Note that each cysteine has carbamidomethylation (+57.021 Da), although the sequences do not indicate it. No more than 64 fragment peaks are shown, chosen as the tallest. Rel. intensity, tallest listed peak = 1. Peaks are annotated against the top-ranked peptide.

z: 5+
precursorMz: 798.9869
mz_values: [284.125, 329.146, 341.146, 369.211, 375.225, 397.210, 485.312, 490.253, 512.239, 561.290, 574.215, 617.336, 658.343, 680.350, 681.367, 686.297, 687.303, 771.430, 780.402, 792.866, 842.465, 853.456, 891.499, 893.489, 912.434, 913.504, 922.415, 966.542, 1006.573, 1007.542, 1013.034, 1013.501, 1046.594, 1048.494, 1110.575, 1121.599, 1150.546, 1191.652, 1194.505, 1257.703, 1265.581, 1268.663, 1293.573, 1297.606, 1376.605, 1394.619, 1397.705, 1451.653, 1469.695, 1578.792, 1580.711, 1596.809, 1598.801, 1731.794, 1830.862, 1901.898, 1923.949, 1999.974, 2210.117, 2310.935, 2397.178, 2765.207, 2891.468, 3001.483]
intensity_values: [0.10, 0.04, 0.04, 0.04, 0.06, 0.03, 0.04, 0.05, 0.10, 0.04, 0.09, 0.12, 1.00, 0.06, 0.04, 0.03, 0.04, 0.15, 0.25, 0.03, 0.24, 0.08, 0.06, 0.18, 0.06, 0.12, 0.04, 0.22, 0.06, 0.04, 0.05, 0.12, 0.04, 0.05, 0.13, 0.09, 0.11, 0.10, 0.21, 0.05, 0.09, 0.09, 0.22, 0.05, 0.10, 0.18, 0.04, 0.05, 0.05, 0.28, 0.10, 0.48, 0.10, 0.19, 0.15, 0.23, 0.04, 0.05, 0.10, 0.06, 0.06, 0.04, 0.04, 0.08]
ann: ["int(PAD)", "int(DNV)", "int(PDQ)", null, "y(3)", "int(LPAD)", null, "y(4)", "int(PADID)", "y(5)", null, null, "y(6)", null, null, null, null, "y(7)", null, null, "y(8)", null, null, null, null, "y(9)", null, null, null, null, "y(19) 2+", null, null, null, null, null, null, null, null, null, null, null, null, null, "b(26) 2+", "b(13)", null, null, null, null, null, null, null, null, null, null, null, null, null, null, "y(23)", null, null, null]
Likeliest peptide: VTPDQSIEHTGDNVTGEGEGDDEQIKVNLAALPADIDK [90%]
Modified residues: none
Elemental formula: C167H268N46O67
Calculated monoisotopic mass: 3989.8978 Da
Precursor mass error: +0.1 ppm
Organism: Streptomyces rimosus

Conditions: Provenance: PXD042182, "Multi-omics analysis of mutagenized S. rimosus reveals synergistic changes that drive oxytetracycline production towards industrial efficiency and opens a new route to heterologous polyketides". Sample from Streptomyces rimosus subsp. rimosus. Recorded for this sample: material: cells. Proteins were digested with trypsin. MS used: Q Exactive HF. Fragment peaks have been charge-reduced to 1+ wherever their charge could be determined.